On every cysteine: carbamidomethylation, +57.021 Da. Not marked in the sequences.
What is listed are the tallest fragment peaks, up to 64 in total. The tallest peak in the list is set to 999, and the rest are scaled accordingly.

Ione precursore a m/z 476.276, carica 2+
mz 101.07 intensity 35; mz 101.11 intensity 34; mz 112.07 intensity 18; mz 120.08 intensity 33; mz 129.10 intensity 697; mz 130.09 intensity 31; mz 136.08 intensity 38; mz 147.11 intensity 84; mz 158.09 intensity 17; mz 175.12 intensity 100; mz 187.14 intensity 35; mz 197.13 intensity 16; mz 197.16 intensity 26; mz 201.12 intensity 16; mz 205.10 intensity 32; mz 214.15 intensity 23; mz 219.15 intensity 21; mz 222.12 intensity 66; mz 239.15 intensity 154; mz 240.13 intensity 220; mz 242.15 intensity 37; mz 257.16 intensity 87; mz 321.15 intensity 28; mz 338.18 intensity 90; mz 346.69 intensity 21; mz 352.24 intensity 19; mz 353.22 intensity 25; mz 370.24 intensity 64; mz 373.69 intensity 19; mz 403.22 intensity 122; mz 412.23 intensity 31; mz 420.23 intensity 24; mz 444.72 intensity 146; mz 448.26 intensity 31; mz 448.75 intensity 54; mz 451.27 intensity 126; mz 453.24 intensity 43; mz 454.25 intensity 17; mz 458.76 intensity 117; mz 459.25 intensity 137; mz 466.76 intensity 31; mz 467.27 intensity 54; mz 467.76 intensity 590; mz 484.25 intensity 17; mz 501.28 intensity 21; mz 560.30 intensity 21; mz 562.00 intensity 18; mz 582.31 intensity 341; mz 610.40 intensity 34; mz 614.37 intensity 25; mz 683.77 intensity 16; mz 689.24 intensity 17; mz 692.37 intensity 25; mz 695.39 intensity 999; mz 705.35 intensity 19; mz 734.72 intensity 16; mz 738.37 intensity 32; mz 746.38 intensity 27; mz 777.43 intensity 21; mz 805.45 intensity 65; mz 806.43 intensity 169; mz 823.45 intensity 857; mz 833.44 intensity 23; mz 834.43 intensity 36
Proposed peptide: KQLMIYR
ID confidence: 0.99
PTMs: none | Theoretical neutral mass: 950.5372 Da | Share of listed intensity explained: 66% | Observed mass: 950.537 Da | Order not shown by the fragments: none
What each peak is:
mz 101.07 intensity 35 = Imm-Q; mz 101.11 intensity 34 = a1; mz 112.07 intensity 18 = ?; mz 120.08 intensity 33 = ?; mz 129.10 intensity 697 = ?; mz 130.09 intensity 31 = ?; mz 136.08 intensity 38 = Imm-Y; mz 147.11 intensity 84 = ?; mz 158.09 intensity 17 = y1-NH3; mz 175.12 intensity 100 = y1; mz 187.14 intensity 35 = ?; mz 197.13 intensity 16 = ?; mz 197.16 intensity 26 = ?; mz 201.12 intensity 16 = ?; mz 205.10 intensity 32 = ?; mz 214.15 intensity 23 = internal QL-CO; mz 219.15 intensity 21 = ?; mz 222.12 intensity 66 = ?; mz 239.15 intensity 154 = b2-H2O; mz 240.13 intensity 220 = b2-NH3; mz 242.15 intensity 37 = internal QL; mz 257.16 intensity 87 = b2; mz 321.15 intensity 28 = y2-NH3; mz 338.18 intensity 90 = y2; mz 346.69 intensity 21 = ?; mz 352.24 intensity 19 = b3-H2O; mz 353.22 intensity 25 = b3-NH3; mz 370.24 intensity 64 = b3; mz 373.69 intensity 19 = ?; mz 403.22 intensity 122 = ?; mz 412.23 intensity 31 = y6++; mz 420.23 intensity 24 = ?; mz 444.72 intensity 146 = ?; mz 448.26 intensity 31 = ?; mz 448.75 intensity 54 = ?; mz 451.27 intensity 126 = y3; mz 453.24 intensity 43 = ?; mz 454.25 intensity 17 = ?; mz 458.76 intensity 117 = ?; mz 459.25 intensity 137 = ?; mz 466.76 intensity 31 = ?; mz 467.27 intensity 54 = p-H2O++; mz 467.76 intensity 590 = p-NH3++; mz 484.25 intensity 17 = b4-NH3; mz 501.28 intensity 21 = b4; mz 560.30 intensity 21 = ?; mz 562.00 intensity 18 = ?; mz 582.31 intensity 341 = y4; mz 610.40 intensity 34 = ?; mz 614.37 intensity 25 = b5; mz 683.77 intensity 16 = ?; mz 689.24 intensity 17 = ?; mz 692.37 intensity 25 = ?; mz 695.39 intensity 999 = y5; mz 705.35 intensity 19 = ?; mz 734.72 intensity 16 = ?; mz 738.37 intensity 32 = ?; mz 746.38 intensity 27 = ?; mz 777.43 intensity 21 = b6; mz 805.45 intensity 65 = ?; mz 806.43 intensity 169 = y6-NH3; mz 823.45 intensity 857 = y6; mz 833.44 intensity 23 = ?; mz 834.43 intensity 36 = ?

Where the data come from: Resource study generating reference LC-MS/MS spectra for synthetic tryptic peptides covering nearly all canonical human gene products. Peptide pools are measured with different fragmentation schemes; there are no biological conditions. The experiment used HCD for fragmentation. The peptides are synthetic standards.